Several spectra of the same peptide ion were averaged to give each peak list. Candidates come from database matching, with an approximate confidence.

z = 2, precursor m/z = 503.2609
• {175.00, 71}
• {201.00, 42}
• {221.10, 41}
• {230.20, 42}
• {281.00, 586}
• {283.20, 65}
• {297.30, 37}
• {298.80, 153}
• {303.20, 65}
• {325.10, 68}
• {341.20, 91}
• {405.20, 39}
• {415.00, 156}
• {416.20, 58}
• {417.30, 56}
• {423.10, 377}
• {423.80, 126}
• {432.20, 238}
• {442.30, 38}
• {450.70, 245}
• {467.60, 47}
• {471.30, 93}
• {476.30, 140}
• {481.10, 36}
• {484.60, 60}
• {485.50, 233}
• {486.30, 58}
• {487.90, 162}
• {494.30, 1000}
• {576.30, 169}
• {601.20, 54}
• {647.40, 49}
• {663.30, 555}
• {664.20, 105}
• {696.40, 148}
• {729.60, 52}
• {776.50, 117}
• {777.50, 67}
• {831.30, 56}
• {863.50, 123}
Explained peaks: 175.00 y1 +R | 303.20 y2 +Q | 576.30 y4 +C(+57.02)L | 663.30 y5 +S | 776.50 y6 +L | 863.50 y7 +S | 432.20 y7^2 | 230.20 b3 +AAS | 831.30 b8 | 325.10 b4-H2O | 494.30 prec-H2O^2 | 664.20 y5+i | 777.50 y6+i
Rank 1: AASLSC(+57.02)LQR [99%]
Elemental formula: C40H72N14O14S
Theoretical neutral mass: 1004.5073 Da
Matched intensity: 45%
Bonds covered: 6 of 8
Taxon: Schizosaccharomyces pombe
Stretches of unproven order: C6-L7

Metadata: Sample from Schizosaccharomyces pombe. The data were collected using CID fragmentation. Fragment masses are of low resolution, good to about 0.5 m/z.